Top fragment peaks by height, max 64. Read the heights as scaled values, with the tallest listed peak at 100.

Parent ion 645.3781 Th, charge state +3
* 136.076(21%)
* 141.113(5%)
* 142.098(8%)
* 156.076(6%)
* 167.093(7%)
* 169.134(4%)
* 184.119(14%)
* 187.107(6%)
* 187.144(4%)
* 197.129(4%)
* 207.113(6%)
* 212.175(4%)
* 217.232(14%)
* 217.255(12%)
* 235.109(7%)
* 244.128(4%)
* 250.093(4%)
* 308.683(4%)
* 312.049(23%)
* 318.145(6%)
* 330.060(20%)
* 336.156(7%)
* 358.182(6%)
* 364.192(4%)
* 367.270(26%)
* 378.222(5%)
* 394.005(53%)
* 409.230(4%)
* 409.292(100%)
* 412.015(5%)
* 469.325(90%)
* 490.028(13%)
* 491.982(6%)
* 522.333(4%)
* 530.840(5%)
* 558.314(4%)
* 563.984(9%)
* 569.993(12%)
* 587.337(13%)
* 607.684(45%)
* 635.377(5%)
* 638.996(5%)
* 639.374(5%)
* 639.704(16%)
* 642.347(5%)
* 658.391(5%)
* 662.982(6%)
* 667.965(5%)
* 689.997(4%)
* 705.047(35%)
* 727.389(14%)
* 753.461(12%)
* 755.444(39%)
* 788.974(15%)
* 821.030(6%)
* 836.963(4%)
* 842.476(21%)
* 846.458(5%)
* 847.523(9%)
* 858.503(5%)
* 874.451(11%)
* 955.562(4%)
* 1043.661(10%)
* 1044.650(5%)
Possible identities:
1. SNRAGLQFPVGRIHRLL - 90%
Chemical formula: C86H144N30O21 | Share of listed intensity explained: 16% | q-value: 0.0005 | Stretches of unproven order: S1-R3, G5-Q7, P9-R12, I13-L17
Matched peaks:
- y9 2+, 530.84
- y13 2+, 753.46
- y14 2+, 788.97
- b3, 358.18
- b7, 727.39
- b7 2+, 364.19
- b8, 874.45
- b12 2+, 642.35
- y7-NH3, 847.52
- y9-NH3, 1043.66
- y9-NH3 2+, 522.33
- y15-NH3 2+, 858.50
- b5-NH3 2+, 235.11
- b15-NH3 2+, 836.96
- a8, 846.46
- precursor-H2O 3+, 639.37
- precursor-NH3 3+, 639.70

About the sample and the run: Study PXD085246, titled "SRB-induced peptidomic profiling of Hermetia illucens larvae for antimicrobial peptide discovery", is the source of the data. Sample source (organism): Hermetia illucens. The analysis was done without digesting the sample with a protease. These are HCD spectra acquired on Q Exactive HF-X.